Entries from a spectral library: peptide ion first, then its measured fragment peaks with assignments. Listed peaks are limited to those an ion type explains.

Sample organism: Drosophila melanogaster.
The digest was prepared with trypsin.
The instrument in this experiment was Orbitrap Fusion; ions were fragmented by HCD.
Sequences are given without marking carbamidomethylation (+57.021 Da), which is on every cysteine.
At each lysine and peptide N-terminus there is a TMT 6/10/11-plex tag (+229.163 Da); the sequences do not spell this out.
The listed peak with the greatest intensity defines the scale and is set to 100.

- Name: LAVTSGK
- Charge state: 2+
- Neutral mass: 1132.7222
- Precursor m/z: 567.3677
mz|intensity %|Annotation
230.170|100|whole tag
315.259|23|a1
343.254|24|b1
376.276|17|y1
414.291|31|b2
433.298|12|y2
485.365|9|a3
513.360|17|b3
520.331|22|y3
614.408|12|b4
621.378|27|y4
720.446|14|y5
791.481|24|y6
Estimated confidence: 99%